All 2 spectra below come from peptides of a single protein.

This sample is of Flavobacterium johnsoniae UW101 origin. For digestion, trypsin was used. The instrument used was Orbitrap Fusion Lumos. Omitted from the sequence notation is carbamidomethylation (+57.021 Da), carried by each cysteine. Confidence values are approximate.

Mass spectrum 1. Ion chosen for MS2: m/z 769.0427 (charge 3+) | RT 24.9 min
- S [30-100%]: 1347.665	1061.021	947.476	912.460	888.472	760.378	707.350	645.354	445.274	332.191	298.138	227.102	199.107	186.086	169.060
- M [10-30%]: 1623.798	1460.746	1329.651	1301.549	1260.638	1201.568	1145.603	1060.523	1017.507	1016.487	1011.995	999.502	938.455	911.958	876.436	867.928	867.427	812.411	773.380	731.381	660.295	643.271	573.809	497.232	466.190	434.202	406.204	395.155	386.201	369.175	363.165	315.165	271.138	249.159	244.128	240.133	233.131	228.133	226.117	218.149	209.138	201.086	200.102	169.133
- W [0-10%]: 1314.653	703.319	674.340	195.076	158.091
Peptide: ANPEAAQYISDKEKDAELNAK, 99%
Interpreted peaks:
- 218.15: y2
- 332.19: y3
- 445.27: y4
- 645.35: y6
- 760.38: y7
- 888.47: y8
- 1017.51: y9
- 1145.60: y10
- 1260.64: y11
- 1347.67: y12
- 674.34: y12²⁺
- 1460.75: y13
- 1623.80: y14
- 812.41: y14²⁺
- 876.44: y15²⁺
- 911.96: y16²⁺
- 947.48: y17²⁺
- 1012.00: y18²⁺
- 1060.52: y19²⁺
- 707.35: y19³⁺
- 186.09: b2
- 773.38: b14²⁺
- 315.17: y3-NH3
- 999.50: y9-H2O
- 1329.65: y12-H2O
- 867.43: y15-H2O²⁺
- 867.93: y15-NH3²⁺
- 169.06: b2-NH3
- 395.16: b4-NH3
- 466.19: b5-NH3
- 158.09: a2
- 199.11: int. PE-CO
- 200.10: int. AQ
- 201.09: int. EA
- 227.10: int. PE
- 228.13: int. LN
- 244.13: int. DK
- 271.14: int. AAQ
- 298.14: int. PEA
- 363.17: int. AQY
- 369.18: int. PEAA
- 434.20: int. AAQY
- 497.23: int. PEAAQ
- 660.30: int. PEAAQY
- 912.46: y16²⁺ M+1
- 1061.02: y19²⁺ M+1

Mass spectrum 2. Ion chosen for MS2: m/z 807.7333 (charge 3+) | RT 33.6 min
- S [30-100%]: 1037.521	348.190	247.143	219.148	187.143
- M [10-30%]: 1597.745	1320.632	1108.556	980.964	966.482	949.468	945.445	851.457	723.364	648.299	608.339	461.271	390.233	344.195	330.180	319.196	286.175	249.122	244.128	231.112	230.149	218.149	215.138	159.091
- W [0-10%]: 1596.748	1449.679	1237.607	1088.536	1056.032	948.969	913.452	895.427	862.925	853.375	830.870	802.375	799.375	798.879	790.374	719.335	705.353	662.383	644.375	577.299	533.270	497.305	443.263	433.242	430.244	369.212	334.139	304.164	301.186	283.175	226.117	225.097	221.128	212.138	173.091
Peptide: VFTLATKFEM(+15.99)EAADKDFAATAK, 99%
Interpreted peaks:
- 218.15: y2
- 319.20: y3
- 390.23: y4
- 608.34: y6
- 723.36: y7
- 851.46: y8
- 966.48: y9
- 1037.52: y10
- 1108.56: y11
- 1237.61: y12
- 830.87: y15²⁺
- 945.45: y17²⁺
- 247.14: b2
- 348.19: b3
- 461.27: b4
- 980.96: b17²⁺
- 301.19: y3-H2O
- 705.35: y7-H2O
- 1320.63: y13-CH4SO
- 1449.68: y14-CH4SO
- 1596.75: y15-CH4SO
- 798.88: y15-CH4SO²⁺
- 913.45: y17-CH4SO²⁺
- 330.18: b3-H2O
- 443.26: b4-H2O
- 219.15: a2
- 173.09: int. AT
- 187.14: int. TL-CO
- 212.14: int. TK-H2O
- 215.14: int. TL
- 221.13: int. FT-CO
- 230.15: int. TK
- 231.11: int. FT-H2O
- 244.13: int. DK
- 249.12: int. FT
- 286.18: int. TLA
- 334.14: int. DFA
- 433.24: int. FTLA
- 799.38: y15-CH4SO²⁺ M+1
- 1597.75: y15-CH4SO M+1

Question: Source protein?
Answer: Periplasmic chaperone PpiD (Fjoh_1415, A5FK18).

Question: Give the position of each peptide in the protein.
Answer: ANPEAAQYISDKEKDAELNAK (139-159), VFTLATKFEMEAADKDFAATAK (471-492).

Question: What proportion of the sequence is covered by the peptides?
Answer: Coverage 6% (43/699 residues).